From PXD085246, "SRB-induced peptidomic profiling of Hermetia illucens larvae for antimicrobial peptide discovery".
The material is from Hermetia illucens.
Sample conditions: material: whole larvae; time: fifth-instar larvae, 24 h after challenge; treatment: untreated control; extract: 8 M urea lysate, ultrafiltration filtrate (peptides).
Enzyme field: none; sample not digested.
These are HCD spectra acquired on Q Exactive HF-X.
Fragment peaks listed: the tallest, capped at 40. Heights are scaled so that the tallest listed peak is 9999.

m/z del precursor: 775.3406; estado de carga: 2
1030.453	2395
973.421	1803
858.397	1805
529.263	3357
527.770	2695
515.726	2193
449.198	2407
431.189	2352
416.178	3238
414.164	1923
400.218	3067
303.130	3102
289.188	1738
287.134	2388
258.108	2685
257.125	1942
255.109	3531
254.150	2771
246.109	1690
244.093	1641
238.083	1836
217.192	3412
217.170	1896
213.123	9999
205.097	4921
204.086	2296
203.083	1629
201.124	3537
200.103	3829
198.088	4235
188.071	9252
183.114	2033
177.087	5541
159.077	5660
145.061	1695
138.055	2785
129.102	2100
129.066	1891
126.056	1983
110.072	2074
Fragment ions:
177.087: y2
449.198: y5
201.124: b2
400.218: b4
529.263: b5
858.397: b9
973.421: b10
1030.453: b11
159.077: y2-H2O
246.109: y3-H2O
303.130: y4-H2O
431.189: y5-H2O
183.114: b2-H2O
254.150: b3-H2O
244.093: ADG internal
257.125: GAQ internal
287.134: SAQ internal
416.178: SAQE internal
Peptide matches: {"ISAQESGNADGAQGSAS": "99%"}
Modified residues: none | Elemental formula: C59H96N20O29 | Mass error: +0.9 ppm | Bond coverage: 8 of 16 | Observed mass: 1548.667 Da